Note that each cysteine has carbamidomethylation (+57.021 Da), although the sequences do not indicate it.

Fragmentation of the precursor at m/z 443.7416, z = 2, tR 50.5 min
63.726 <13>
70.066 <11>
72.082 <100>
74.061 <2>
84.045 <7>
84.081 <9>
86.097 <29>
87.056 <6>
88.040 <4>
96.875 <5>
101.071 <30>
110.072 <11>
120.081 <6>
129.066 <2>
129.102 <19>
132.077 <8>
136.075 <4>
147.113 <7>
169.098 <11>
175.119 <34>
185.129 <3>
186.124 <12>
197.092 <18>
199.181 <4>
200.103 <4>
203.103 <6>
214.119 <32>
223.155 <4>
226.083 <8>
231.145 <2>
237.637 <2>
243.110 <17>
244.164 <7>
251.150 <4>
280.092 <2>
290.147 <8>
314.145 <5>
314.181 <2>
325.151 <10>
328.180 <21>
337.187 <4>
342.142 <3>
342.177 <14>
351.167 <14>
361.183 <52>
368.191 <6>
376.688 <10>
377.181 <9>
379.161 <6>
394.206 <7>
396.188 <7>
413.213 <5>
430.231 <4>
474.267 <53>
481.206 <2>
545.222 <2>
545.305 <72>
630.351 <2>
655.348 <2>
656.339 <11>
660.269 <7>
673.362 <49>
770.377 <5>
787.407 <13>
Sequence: VNQAIADR, probability 99%
Modified residues: none; Calculated monoisotopic mass: 885.4668 Da; Error: +2.0 ppm; Intensity explained: 75%; Cleavages seen: 7 of 7; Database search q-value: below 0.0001; Measured neutral mass: 885.469 Da
Explained peaks:
72.082,immonium V
84.045,immonium Q-17
86.097,immonium L/I
87.056,immonium N
88.040,immonium D
101.071,immonium Q
175.119,y1
185.129,AI internal
186.124,a2
197.092,b2-17
200.103,QA internal
214.119,b2
237.637,y4^2+
243.110,NQ internal
290.147,y2
314.145,NQA internal
314.181,a3
325.151,b3-17
328.180,y6-18^2+
337.187,y6^2+
342.177,b3
361.183,y3
394.206,y7^2+
396.188,b4-17
413.213,b4
474.267,y4
545.305,y5
655.348,y6-18
656.339,y6-17
673.362,y6
770.377,y7-17
787.407,y7

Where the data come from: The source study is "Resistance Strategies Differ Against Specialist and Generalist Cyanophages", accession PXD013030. Sample details: organism: Synechococcus; treatment: cyanophage infection. Proteolytic enzyme: trypsin. Fragmentation by HCD; spectra measured on Q Exactive.